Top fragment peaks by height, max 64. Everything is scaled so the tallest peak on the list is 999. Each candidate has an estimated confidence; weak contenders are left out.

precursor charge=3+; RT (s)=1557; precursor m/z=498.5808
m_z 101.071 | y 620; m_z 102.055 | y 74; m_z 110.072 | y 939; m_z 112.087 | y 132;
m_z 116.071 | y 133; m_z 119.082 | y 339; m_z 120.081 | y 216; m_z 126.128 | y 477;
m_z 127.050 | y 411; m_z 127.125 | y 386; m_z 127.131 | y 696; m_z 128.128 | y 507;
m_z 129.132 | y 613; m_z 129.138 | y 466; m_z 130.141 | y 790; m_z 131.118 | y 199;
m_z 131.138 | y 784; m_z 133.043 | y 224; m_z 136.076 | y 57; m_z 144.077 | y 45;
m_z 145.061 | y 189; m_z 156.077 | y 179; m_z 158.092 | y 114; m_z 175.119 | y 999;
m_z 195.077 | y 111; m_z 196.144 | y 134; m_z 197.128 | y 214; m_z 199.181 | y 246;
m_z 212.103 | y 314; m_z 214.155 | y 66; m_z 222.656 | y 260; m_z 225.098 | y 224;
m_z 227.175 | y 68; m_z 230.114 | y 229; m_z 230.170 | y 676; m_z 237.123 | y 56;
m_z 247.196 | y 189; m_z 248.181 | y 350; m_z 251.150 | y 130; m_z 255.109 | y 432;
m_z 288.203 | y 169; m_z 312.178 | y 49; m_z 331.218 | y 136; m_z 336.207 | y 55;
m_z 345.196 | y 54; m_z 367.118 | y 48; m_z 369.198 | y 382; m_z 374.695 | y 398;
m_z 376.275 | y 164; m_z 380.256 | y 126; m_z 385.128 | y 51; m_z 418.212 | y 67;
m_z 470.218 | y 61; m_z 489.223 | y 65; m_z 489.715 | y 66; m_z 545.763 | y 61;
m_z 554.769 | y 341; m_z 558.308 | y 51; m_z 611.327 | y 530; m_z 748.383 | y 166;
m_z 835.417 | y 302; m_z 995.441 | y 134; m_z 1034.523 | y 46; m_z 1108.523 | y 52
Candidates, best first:
  [+43.0058]-TQILC[+57.0215]SHLEGHR (near certain, 99%)
PTMs: carbamylation on the N-terminus and carbamidomethylation on C5; Chemical formula: C61H100N22O20S; Mass error: +0.1 ppm; Explained intensity: 38%; Backbone bonds with an ion: 9 of 11; Taxon: Homo sapiens; Order not shown by the fragments: Q2-I3, L8-E9
Assigned peaks:
y1: 175.119
y2: 312.178
y3: 369.198
y5: 611.327
y6: 748.383
y6^2+: 374.695
y7: 835.417
y7^2+: 418.212
y8: 995.441
y9: 1108.523
y9^2+: 554.769
b1: 145.061
y1-NH3: 158.092
y8-H2O^2+: 489.223
y8-NH3^2+: 489.715
y9-H2O^2+: 545.763
b2-H2O: 255.109
C[+57.0215]SH-H2O internal: 367.118
C[+57.0215]SH internal: 385.128
imm. Q: 101.071
imm. E: 102.055
imm. H: 110.072
imm. R-NH3: 112.087
imm. C(cam): 133.043

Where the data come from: The sample derives from Homo sapiens. Conditions of this sample: strain: U1810; material: lung cancer cell line cells; time: 32 h after transfection; method: TMT-10plex, HiRIEF, Q Exactive. Digested with trypsin. These are HCD spectra.